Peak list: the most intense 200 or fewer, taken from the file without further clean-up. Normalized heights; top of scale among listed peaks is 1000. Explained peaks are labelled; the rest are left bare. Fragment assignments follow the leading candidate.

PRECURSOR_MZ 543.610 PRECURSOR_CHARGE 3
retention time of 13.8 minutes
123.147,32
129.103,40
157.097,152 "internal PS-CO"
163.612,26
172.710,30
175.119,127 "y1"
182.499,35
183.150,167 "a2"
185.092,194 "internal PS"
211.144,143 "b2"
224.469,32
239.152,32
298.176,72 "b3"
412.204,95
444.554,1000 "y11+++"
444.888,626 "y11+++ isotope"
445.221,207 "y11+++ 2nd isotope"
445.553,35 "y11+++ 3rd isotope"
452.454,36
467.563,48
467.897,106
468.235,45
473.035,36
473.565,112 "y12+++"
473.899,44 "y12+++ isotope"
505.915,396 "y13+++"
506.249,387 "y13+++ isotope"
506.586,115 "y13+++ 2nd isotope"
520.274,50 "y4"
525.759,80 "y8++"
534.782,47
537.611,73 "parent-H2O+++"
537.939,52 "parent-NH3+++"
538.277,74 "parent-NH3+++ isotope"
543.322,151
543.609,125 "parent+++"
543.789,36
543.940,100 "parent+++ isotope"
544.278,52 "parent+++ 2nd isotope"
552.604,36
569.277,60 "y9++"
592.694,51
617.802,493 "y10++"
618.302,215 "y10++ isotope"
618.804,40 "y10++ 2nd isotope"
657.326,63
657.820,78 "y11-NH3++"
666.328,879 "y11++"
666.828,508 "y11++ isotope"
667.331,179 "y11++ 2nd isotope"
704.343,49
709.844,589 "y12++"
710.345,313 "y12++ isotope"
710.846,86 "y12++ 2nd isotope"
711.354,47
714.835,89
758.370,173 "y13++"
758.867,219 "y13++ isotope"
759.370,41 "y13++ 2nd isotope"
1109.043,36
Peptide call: LPSPPSHQQHHAHR [99%]
Calculated monoisotopic mass: 1627.8080 Da
Share of listed intensity explained: 87%
Bonds covered: 8 of 13
Protein: Uncharacterized protein (WBGene00112493, A0A2A6CCT5)
Organism: Pristionchus pacificus
Residues the ladder does not order: H7-H10, H11-H13

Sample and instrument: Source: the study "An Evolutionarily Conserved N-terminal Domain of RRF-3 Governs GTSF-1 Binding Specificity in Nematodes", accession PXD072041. Species listed for the study: Caenorhabditis briggsae and Pristionchus pacificus. Proteolysis: trypsin. Fragmentation by HCD; spectra measured on Q Exactive Plus.